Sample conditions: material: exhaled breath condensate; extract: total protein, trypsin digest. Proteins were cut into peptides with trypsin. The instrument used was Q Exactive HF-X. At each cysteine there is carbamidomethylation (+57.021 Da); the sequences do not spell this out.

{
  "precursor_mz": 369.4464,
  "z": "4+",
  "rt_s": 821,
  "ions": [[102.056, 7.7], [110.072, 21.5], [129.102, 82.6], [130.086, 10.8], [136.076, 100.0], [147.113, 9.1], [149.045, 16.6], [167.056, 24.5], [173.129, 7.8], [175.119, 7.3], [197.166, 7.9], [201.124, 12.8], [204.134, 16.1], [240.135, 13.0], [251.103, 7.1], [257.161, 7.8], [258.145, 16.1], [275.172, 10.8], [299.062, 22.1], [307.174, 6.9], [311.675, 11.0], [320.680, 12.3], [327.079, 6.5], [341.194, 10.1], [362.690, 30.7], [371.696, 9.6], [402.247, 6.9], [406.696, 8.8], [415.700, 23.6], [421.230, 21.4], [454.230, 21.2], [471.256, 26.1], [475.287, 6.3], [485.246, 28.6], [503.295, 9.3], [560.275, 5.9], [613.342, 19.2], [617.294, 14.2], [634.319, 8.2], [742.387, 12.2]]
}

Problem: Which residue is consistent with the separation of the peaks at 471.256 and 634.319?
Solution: The distance between the peaks is 163.063, which fits the residue mass of tyrosine (Y), 163.063.

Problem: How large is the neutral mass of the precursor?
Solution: Using (m/z − 1.00728) × 4, the mass is 1473.756 Da.

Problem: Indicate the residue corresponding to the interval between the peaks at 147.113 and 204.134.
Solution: The gap is 57.021, which matches glycine (G), residue mass 57.021.

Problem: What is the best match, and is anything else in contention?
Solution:
#1 KINDYVEKGSHGK [0.99]

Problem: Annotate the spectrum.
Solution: 136.076 [imm(Y)] | 129.102 [y1-H2O] | 362.690 [y7-H2O^2] | 485.246 [y5] | 471.256 [b4] | 110.072 [imm(H)] | 421.230 [y8^2] | 454.230 [b4-NH3] | 613.342 [y6] | 258.145 [internal EK] | 204.134 [y2] | 617.294 [y11^2] | 240.135 [internal EK-H2O] | 742.387 [y7] | 130.086 [y1-NH3] | 341.194 [y3] | 371.696 [y7^2] | 147.113 [y1] | 634.319 [b5] | 102.056 [imm(E)] | 307.174 [y6^2] | 560.275 [y10^2]